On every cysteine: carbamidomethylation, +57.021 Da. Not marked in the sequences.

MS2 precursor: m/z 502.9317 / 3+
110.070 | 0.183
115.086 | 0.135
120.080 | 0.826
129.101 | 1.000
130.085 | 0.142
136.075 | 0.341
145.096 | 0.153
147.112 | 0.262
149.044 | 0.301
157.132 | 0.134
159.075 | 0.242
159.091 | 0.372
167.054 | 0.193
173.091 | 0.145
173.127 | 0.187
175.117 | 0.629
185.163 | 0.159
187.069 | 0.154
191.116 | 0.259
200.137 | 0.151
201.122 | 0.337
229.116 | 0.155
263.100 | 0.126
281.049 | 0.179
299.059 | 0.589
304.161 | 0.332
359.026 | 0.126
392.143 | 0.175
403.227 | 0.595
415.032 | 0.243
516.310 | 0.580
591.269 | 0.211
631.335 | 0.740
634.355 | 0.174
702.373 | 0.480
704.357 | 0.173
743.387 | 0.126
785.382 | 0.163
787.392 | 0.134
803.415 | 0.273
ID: AKFDELTADLVER [almost certain, 99%]
Formula: C66H107N17O23; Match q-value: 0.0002
Fragment matches: immonium F at 120.080 | internal TA-CO at 145.096 | internal AD-CO at 159.075 | internal TA at 173.091 | y1 at 175.117 | internal AD at 187.069 | b2 at 200.137 | internal DL-CO at 201.122 | internal DL at 229.116 | internal FD at 263.100 | y2 at 304.161 | internal FDE at 392.143 | y3 at 403.227 | y4 at 516.310 | b5 at 591.269 | y5 at 631.335 | y6 at 702.373 | b6 at 704.357 | b7-H2O at 787.392 | y7 at 803.415

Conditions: The study tests how 312 therapeutic compounds affect the metaproteomes of six ex vivo cultured human gut microbiota, looking at functional redundancy and antimicrobial resistance proteins. This deposit holds two label-free runs from the drug-screen plates. Sample details: organism: human gut metagenome; material: feces (ex vivo cultured gut microbiota). Proteolysis: trypsin. Mass spectrometer Orbitrap Exploris 480, fragmentation HCD.